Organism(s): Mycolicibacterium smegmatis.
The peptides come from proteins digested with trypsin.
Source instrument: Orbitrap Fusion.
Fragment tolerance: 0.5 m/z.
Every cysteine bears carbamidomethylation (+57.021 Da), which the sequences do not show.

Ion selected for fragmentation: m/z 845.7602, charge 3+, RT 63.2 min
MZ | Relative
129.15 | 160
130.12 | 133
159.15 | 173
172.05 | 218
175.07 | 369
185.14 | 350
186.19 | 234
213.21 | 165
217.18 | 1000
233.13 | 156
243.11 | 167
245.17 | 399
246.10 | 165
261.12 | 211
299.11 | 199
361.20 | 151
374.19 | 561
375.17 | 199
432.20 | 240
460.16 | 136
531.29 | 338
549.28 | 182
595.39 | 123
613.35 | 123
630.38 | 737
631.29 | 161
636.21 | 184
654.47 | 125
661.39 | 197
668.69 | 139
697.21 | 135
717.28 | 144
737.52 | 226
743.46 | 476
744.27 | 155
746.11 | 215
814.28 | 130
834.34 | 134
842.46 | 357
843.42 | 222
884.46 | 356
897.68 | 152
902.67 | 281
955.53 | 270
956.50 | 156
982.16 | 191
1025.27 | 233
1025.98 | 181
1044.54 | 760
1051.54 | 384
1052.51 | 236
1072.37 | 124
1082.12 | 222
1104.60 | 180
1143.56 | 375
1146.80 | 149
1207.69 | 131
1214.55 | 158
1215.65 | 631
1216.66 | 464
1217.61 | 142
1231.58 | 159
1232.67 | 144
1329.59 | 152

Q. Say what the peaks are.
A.
217.18 a(2)
630.38 y(5)
1215.65 y(10)
374.19 b(3)
743.46 y(6)
1216.66 y(10) isotope
245.17 b(2)
175.07 y(1)
842.46 y(7)
902.67 y(16)^2+
955.53 y(8)
1025.27 y(19)^2+
843.42 y(7) isotope
375.17 b(3) isotope
956.50 y(8) isotope
744.27 y(6) isotope
834.34 y(15)^2+
613.35 b(6)-18 or y(5)-17

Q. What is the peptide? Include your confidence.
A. MIELSGTHADGAHPYLVLPEQTR (prob. 99%)